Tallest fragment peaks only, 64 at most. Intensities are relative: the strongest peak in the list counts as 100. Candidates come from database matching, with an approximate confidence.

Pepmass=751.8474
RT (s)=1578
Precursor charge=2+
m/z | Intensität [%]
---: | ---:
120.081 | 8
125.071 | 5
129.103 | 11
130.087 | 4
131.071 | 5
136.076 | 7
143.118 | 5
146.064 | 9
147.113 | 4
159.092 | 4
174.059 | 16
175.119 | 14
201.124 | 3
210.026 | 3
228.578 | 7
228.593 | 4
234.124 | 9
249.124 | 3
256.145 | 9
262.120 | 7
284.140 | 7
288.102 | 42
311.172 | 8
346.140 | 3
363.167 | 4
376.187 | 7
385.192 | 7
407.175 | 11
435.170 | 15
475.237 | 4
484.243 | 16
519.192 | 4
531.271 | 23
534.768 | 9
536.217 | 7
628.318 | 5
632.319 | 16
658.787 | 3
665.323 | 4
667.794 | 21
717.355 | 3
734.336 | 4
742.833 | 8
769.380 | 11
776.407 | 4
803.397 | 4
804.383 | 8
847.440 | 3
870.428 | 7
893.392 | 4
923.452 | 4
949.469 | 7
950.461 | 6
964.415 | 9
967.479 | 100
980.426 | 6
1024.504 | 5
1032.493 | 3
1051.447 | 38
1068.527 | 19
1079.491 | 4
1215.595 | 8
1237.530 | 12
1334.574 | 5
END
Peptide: [Acetyl]-MNFTPTHTPVC[Carbamidomethyl]R [0.99]
Molecular formula: C64H99N19O19S2 | Calculated monoisotopic mass: 1501.6806 Da | Mass error: -0.2 ppm | Matched intensity: 62% | Bond coverage: 9 of 11 | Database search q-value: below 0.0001 | From protein: Coiled-coil domain-containing protein 77 (CCDC77, Q9BR77) | Protein positions: 1-12 | Observed mass: 1501.680 Da | Residues whose order the peaks leave open: P9-C11
Marked peaks:
mz,ion
967.479,y(8)
288.102,b(2)
531.271,y(4)
1068.527,y(9)
632.319,y(5)
174.059,b(1)
484.243,y(8)(2+)
435.170,b(3)
175.119,y(1)
407.175,a(3)
769.380,y(6)
234.124,internal-NF-CO
146.064,a(1)
534.768,y(9)(2+)
120.081,immonium F
1215.595,y(10)
385.192,y(6)(2+)
262.120,internal-NF
376.187,y(6)-H2O(2+)
949.469,y(8)-H2O
870.428,y(7)
536.217,b(4)
950.461,y(8)-NH3
475.237,y(8)-H2O(2+)
363.167,internal-NFT
519.192,b(4)-NH3
665.323,y(11)(2+)
249.124,internal-FT
Likely interfering peptide: GLPWSC[Carbamidomethyl]SADEVQR, charge 2, m/z 752.85; its peaks: y(6) 717.355, y(7) 804.383, y(8) 964.415, y(9) 1051.447, y(10) 1237.530, y(11) 1334.574

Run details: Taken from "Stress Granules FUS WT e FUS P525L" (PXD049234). Species: Homo sapiens. The sample: material: stress granule immunoprecipitate; genotype: FUS wild type; treatment: anti-GFP pull-down (GFP-G3BP1); stress: sodium arsenite 0.5 mM. Proteins were subjected to digestion with trypsin. Recorded with HCD fragmentation (instrument: Orbitrap Exploris 480).